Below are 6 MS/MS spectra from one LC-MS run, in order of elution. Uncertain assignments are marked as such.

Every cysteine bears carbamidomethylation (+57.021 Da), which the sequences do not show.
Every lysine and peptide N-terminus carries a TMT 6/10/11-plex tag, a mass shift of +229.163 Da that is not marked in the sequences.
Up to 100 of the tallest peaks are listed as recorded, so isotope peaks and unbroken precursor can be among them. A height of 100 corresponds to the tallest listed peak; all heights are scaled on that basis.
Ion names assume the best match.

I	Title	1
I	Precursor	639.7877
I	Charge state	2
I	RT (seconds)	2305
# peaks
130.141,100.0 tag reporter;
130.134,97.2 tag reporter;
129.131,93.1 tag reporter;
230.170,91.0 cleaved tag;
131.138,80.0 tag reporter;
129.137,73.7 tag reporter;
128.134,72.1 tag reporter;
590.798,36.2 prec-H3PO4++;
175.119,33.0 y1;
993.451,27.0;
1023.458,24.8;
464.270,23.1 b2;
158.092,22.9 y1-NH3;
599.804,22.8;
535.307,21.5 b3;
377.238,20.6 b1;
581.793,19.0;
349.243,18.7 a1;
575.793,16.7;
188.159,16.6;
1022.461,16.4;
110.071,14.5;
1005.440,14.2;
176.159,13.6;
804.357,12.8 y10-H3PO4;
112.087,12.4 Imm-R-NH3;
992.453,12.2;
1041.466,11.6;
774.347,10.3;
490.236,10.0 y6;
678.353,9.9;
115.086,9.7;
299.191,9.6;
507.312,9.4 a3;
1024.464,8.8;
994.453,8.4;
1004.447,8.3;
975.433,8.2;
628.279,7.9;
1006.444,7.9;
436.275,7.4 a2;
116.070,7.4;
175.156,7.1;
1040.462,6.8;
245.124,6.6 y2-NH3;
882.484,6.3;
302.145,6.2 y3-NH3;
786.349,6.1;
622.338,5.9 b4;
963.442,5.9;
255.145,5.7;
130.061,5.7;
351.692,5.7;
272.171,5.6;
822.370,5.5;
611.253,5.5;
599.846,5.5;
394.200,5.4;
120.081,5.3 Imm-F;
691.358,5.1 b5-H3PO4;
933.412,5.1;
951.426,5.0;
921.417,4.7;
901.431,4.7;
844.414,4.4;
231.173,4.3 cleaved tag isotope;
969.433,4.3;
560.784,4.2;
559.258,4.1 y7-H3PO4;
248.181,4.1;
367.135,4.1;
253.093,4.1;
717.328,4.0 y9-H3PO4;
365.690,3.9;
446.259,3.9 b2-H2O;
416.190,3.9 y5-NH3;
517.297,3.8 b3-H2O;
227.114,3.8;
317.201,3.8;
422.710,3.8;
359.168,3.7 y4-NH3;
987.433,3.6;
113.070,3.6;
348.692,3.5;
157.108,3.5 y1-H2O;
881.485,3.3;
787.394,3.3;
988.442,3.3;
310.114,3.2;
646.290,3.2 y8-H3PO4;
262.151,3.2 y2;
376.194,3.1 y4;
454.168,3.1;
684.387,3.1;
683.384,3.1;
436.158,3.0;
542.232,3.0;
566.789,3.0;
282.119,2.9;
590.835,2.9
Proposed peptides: {"FSASS(+79.97)GGGGSR": "very strong"}

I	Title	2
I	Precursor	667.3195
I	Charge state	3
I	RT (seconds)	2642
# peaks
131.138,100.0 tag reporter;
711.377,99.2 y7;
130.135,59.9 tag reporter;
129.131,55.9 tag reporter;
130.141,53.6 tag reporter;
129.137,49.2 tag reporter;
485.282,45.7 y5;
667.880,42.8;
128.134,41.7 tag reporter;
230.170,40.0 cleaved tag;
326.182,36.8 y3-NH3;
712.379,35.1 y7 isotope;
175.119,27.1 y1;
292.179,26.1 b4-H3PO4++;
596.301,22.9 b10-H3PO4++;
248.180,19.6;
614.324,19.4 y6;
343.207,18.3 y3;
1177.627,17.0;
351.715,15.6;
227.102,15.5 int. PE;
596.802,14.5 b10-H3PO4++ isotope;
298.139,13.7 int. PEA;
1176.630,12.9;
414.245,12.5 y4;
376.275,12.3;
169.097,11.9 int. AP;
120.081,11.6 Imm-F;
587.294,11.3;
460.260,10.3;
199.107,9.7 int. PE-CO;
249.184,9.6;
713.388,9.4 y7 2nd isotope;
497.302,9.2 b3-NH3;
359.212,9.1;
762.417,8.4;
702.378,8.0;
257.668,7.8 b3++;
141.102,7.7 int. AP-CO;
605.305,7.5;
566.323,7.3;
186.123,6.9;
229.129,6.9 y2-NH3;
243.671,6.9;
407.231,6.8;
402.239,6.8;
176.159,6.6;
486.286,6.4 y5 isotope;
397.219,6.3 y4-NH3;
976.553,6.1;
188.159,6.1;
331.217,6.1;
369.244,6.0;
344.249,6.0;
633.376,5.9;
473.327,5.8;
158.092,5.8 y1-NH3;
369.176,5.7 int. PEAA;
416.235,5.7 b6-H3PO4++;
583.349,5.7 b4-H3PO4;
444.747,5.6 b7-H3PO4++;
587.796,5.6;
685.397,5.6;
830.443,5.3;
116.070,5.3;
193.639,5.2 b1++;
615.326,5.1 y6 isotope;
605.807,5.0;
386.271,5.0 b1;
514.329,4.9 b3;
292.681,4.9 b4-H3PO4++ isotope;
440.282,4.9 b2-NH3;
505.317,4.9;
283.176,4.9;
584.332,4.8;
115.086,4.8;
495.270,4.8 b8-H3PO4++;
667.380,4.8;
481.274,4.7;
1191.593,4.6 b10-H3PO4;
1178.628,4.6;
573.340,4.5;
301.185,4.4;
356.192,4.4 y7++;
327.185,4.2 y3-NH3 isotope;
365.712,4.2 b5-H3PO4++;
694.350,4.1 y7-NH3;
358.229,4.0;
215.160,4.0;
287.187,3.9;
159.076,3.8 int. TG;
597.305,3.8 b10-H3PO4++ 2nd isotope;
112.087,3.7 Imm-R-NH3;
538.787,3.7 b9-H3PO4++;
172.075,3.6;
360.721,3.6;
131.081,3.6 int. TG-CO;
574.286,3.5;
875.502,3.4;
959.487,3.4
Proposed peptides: {"RAGS(+79.97)FTGTSDPEAAPAR": "strong", "RAGSFT(+79.97)GTSDPEAAPAR": "very weak"}
These differ only in where the modification sits.

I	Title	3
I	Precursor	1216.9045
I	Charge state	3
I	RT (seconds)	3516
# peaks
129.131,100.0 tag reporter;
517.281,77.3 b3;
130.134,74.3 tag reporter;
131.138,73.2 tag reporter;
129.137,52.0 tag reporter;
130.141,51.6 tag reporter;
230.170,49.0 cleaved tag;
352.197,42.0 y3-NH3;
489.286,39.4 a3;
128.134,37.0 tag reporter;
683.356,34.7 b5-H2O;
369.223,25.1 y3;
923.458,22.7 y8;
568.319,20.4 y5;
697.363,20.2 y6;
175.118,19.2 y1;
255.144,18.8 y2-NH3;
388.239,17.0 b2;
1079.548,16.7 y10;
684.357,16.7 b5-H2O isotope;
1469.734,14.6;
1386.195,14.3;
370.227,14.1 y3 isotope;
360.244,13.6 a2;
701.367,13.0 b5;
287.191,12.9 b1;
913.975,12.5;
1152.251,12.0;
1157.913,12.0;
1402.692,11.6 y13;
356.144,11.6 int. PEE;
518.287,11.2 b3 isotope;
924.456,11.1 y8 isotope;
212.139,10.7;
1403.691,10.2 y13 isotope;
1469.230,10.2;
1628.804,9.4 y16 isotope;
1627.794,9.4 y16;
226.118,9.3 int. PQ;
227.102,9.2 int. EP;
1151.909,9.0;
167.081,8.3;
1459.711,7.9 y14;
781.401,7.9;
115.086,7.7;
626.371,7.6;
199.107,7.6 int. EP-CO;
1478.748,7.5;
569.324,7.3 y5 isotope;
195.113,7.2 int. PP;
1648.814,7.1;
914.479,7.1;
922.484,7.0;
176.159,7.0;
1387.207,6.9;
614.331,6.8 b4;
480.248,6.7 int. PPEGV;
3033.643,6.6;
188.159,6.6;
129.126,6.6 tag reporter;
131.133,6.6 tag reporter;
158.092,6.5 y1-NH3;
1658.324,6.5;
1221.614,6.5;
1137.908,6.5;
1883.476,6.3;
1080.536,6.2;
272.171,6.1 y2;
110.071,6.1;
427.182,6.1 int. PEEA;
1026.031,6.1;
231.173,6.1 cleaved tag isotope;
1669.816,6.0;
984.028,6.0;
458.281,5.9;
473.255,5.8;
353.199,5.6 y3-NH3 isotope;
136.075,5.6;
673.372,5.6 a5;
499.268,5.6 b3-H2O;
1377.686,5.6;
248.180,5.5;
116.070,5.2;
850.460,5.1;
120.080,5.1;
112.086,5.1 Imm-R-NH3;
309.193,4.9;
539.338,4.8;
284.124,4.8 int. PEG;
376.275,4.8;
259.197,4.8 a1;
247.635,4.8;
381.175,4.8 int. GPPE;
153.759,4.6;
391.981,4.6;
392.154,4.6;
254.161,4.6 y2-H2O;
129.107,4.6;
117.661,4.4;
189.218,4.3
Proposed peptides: {"GTEPSPGGT(+79.97)PQPSRPVS(+79.97)PAGPPEGVPEEAQPPR": "moderate", "GTEPSPGGT(+79.97)PQPS(+79.97)RPVSPAGPPEGVPEEAQPPR": "very weak", "GTEPSPGGTPQPS(+79.97)RPVS(+79.97)PAGPPEGVPEEAQPPR": "very weak", "GTEPS(+79.97)PGGTPQPSRPVS(+79.97)PAGPPEGVPEEAQPPR": "very weak"}
These differ only in where the modification sits.

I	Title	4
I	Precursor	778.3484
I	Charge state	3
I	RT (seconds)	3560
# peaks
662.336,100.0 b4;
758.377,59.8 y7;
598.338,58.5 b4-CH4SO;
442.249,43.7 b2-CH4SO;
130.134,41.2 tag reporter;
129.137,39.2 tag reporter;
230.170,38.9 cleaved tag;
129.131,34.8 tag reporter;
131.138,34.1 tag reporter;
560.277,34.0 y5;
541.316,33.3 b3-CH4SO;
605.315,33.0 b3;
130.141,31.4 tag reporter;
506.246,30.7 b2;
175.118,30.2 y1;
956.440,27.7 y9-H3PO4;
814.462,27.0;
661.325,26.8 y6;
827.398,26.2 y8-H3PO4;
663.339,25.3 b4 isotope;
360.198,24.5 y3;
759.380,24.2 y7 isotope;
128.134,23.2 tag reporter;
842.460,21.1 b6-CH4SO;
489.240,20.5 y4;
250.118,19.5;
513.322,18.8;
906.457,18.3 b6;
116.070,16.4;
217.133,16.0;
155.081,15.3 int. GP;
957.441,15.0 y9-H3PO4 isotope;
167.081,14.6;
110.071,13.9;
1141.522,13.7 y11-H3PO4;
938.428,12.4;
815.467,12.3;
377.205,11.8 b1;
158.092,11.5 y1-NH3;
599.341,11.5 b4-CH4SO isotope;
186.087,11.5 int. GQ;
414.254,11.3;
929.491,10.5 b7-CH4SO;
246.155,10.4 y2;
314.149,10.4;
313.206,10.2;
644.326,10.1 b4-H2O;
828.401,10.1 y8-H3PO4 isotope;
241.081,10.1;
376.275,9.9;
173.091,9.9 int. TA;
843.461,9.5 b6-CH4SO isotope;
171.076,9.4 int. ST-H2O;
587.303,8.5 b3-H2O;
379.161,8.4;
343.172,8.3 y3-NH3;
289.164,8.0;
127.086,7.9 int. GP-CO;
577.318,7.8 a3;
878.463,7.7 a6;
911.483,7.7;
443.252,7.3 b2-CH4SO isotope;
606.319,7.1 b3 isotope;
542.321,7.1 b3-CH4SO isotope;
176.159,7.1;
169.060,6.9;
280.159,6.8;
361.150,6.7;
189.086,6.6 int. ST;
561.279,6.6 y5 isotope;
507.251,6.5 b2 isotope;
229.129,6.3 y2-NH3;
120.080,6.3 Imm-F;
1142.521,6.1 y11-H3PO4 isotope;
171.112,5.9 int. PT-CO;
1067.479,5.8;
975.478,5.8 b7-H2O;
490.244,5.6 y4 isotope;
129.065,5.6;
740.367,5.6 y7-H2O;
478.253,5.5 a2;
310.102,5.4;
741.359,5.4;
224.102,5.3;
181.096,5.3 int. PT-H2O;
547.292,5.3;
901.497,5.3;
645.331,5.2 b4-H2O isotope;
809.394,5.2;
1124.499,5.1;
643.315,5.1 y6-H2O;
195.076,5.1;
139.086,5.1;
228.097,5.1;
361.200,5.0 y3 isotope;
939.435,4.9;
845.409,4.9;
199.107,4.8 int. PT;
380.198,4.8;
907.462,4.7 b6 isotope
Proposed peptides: {"M(+15.99)EVGPFSTGQES(+79.97)PTAENAR": "very strong"}

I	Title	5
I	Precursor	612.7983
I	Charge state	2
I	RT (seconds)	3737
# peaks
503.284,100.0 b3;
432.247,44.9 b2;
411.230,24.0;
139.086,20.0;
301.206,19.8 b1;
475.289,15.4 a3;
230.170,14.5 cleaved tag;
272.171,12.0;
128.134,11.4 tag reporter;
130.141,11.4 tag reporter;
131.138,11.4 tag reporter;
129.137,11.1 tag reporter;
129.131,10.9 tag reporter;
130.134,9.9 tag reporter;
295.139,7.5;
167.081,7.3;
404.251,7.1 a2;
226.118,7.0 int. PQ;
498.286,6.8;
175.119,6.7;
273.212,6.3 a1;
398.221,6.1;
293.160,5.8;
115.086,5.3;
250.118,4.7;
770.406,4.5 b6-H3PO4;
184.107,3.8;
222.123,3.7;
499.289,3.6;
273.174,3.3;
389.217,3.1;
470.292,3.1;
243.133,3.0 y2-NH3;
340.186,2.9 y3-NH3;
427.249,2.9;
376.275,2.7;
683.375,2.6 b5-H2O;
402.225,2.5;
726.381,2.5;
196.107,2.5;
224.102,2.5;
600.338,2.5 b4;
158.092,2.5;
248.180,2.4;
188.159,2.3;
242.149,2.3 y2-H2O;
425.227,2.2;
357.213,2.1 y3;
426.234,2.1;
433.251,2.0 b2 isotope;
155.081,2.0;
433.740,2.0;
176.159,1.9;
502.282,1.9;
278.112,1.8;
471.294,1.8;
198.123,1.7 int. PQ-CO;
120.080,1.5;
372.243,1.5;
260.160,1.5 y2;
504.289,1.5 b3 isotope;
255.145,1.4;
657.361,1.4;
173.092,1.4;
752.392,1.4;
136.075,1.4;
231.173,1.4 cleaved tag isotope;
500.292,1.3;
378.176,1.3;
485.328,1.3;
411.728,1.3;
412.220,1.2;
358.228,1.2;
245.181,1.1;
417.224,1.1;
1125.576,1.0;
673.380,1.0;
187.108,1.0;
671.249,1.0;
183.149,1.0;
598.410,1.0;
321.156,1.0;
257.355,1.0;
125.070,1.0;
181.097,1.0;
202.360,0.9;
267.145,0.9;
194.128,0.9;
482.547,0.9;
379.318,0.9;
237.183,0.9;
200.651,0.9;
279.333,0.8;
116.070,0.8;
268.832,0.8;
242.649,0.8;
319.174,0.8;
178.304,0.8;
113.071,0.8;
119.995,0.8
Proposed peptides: {"AMAPTS(+79.97)PQI": "strong", "AMAPT(+79.97)SPQI": "very weak"}
These differ only in where the modification sits.

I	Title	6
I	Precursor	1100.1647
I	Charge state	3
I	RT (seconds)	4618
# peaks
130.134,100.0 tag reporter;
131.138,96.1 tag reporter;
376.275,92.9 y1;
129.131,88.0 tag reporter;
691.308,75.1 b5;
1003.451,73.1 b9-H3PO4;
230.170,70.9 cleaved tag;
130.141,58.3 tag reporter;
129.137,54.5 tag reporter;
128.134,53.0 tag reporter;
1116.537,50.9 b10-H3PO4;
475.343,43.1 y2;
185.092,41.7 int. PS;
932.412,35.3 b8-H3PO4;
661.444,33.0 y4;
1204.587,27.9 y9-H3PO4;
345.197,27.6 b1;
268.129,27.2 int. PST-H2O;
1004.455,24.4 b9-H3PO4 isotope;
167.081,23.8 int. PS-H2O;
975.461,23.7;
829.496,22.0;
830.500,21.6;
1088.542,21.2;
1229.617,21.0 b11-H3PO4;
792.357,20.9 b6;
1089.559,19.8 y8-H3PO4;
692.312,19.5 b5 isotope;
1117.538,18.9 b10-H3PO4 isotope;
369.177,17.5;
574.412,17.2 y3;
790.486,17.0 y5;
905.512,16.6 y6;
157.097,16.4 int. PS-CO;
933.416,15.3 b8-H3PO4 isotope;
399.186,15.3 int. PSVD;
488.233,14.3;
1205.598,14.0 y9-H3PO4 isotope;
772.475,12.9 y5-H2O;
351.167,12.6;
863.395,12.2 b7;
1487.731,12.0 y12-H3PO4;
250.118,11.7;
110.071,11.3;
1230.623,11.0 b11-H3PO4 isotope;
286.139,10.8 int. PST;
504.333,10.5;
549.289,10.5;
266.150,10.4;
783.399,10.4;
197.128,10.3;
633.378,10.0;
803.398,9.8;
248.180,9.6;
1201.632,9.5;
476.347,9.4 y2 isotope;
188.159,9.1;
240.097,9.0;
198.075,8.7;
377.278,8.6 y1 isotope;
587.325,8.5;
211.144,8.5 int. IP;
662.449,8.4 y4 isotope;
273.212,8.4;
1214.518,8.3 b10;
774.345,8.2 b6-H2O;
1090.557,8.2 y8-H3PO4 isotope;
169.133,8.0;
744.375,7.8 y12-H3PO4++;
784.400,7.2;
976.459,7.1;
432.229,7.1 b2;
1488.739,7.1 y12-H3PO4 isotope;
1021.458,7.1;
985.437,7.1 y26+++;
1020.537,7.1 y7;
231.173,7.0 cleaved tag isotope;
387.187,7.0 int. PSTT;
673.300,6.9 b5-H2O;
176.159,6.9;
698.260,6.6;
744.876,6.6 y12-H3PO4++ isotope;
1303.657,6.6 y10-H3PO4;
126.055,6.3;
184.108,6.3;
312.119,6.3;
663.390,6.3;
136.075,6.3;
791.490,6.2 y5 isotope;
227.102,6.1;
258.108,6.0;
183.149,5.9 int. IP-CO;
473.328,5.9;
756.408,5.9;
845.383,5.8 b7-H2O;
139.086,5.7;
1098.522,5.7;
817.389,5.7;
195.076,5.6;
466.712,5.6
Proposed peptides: {"DSGSDTAS(+79.97)AIIPSTTPSVDS(+79.97)DDESVVK": "very strong"}

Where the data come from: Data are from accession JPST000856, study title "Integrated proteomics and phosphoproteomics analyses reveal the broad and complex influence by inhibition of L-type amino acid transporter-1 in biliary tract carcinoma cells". Species of origin: Homo sapiens. The sample: strain: KKU-100; material: biliary tract cancer cells; extract: IMAC phosphopeptide enrichment. The protein sample was treated with trypsin for digestion. Instrument | Q Exactive.